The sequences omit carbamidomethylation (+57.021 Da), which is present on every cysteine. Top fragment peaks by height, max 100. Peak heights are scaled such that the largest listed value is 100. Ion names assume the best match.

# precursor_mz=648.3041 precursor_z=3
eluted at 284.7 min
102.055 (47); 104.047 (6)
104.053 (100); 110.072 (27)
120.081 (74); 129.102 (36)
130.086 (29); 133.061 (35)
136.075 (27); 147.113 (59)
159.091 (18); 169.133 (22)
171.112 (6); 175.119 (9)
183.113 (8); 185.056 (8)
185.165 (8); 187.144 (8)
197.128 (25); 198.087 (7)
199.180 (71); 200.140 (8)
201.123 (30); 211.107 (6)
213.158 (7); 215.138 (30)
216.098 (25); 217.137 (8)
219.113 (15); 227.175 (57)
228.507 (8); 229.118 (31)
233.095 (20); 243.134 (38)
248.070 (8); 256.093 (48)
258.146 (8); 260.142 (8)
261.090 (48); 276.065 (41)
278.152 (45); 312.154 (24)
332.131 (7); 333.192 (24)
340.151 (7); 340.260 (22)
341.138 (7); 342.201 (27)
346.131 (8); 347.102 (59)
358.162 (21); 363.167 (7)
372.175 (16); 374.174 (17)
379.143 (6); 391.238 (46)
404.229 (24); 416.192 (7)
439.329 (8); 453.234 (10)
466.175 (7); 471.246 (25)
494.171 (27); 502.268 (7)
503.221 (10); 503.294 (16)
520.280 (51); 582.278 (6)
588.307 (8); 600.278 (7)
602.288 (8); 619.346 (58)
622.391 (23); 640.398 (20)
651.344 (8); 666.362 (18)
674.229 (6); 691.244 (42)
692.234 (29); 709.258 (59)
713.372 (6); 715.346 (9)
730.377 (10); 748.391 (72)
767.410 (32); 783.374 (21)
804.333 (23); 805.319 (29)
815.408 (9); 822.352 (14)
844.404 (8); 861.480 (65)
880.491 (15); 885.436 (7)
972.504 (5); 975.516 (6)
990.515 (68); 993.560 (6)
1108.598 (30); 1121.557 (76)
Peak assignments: 147.113 (y1); 278.152 (y2); 391.238 (y3); 520.280 (y4); 619.346 (y5); 748.391 (y6); 861.480 (y7); 990.515 (y8); 1121.557 (y9); 276.065 (b2); 347.102 (b3); 494.171 (b4); 709.258 (b6); 822.352 (b7); 129.102 (y1-H2O); 130.086 (y1-NH3); 260.142 (y2-H2O); 502.268 (y4-H2O); 730.377 (y6-H2O); 972.504 (y8-H2O); 691.244 (b6-H2O); 692.234 (b6-NH3); 804.333 (b7-H2O); 805.319 (b7-NH3); 248.070 (a2); 466.175 (a4); 187.144 (int(TL-CO)); 197.128 (int(TL-H2O)); 198.087 (int(NT-H2O)); 201.123 (int(EV-CO)); 211.107 (int(EV-H2O)); 215.138 (int(TL)); 216.098 (int(NT)); 219.113 (int(AF)); 229.118 (int(EV)); 233.095 (int(ME-CO)); 243.134 (int(EL)); 261.090 (int(ME)); 340.151 (int(EVE-H2O)); 342.201 (int(LEV)); 358.162 (int(EVE)); 363.167 (int(FNT)); 372.175 (int(ELE)); 374.174 (int(LME)); 379.143 (int(CAF)); 471.246 (int(ELEV)); 102.055 (imm. E); 104.053 (imm. M); 120.081 (imm. F)
Ranking: {"DCAFNTLMELEVELMK": "very high, 99%"}
Modified residues: only the fixed ones; Calculated mass: 1941.8886 Da; Mass error: +1.0 ppm; Share of listed intensity explained: 66%; Protein match: Protein FAM209A (FAM209A, Q5JX71); Species: Homo sapiens; Neutral mass: 1941.890 Da

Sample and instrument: The sample was sourced from Homo sapiens. Conditions of this sample: material: ejaculated spermatozoa. Proteolysis: trypsin. Spectra were acquired by HCD fragmentation.